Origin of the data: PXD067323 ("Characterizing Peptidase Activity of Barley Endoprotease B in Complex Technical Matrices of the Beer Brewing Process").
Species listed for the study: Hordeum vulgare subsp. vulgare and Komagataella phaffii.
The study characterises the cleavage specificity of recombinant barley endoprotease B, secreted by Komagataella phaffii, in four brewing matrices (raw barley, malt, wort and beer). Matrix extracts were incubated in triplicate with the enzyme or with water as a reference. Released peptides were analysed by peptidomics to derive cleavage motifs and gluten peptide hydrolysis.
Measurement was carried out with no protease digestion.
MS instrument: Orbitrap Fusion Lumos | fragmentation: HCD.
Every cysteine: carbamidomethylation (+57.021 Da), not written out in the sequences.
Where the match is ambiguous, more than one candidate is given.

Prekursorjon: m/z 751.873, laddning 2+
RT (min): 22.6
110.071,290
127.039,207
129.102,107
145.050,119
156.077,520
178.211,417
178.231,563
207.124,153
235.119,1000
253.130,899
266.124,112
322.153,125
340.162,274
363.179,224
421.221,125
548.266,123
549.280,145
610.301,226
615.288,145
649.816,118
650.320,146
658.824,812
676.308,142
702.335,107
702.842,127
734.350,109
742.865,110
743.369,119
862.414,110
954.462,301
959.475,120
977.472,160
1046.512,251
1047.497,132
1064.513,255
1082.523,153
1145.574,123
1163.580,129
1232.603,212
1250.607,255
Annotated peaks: 110.071 [imm. H] | 156.077 [y1+] | 235.119 [y2-H2O+] | 253.130 [y2+] | 266.124 [internal HQ] | 322.153 [y3-H2O+] | 340.162 [y3+] | 363.179 [internal PHQ] | 421.221 [b4+] | 549.280 [b5+] | 610.301 [y11++] | 649.816 [y12-H2O++] | 650.320 [y12-H2O++ iso1] | 658.824 [y12++] | 702.335 [y13++] | 702.842 [y13++ iso1] | 734.350 [b7+] | 742.865 [prec-H2O++] | 743.369 [prec-NH3++] | 862.414 [b8+] | 954.462 [y9+] | 1046.512 [b10-H2O+] | 1047.497 [b10-NH3+] | 1064.513 [b10+] | 1082.523 [y10+] | 1145.574 [b11-H2O+] | 1163.580 [b11+] | 1232.603 [b12-H2O+] | 1250.607 [b12+]
Ranked matches:
#1 VSPHQGQQTTVSPH [confident, 99%]
Formula: C63H99N21O22; Calculated monoisotopic mass: 1501.7274 Da; Intensity explained: 77%; Bonds covered: 11 of 13; Observed mass: 1501.731 Da